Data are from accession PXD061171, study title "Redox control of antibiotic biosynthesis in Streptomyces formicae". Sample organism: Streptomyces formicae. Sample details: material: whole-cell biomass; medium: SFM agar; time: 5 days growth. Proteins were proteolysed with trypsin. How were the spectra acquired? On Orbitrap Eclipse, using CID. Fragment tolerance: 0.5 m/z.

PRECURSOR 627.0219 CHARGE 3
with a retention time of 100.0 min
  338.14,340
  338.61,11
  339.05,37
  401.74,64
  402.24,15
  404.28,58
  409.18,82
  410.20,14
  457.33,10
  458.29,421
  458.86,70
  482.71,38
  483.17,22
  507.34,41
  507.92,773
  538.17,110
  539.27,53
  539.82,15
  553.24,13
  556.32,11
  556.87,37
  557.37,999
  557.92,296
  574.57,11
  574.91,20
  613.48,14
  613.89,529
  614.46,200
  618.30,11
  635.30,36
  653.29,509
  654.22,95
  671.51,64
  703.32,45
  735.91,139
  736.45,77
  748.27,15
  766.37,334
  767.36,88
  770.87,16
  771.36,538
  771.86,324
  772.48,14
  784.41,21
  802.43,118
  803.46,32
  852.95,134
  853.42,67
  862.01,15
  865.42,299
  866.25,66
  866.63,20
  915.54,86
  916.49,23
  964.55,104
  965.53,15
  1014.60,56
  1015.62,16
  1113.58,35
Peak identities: y2 (338.14); y3 (409.18); y4 (538.17); y5 (653.29); y6 (766.37); y7 (865.42); y8 (964.55); y8²⁺ (482.71); b1 (404.28); b4 (703.32); b5 (802.43); b6 (915.54); b6²⁺ (458.29); b7 (1014.60); b7²⁺ (507.92); b8 (1113.58); b8²⁺ (557.37); b9²⁺ (613.89); b10²⁺ (671.51); b11²⁺ (735.91); b12²⁺ (771.36); b13²⁺ (852.95); y5-H2O (635.30); b5-H2O (784.41); y3 13C (410.20); y5 13C (654.22); y6 13C (767.36); b5 13C (803.46); y7 13C (866.25); b6 13C (916.49); y8 13C (965.53); b7 13C (1015.62)
ID: [+304.2071]-VPSDVLVVLDEAYR, firm
Mods: a TMTpro tag on the N-terminus
Elemental formula: C79[13C]7H140N18[15N]2O26
Calculated monoisotopic mass: 1878.0423 Da
Error: +0.8 ppm
Explained intensity: 81%
Cleavages seen: 11 of 13
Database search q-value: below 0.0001
Residues whose order the peaks leave open: P2-D4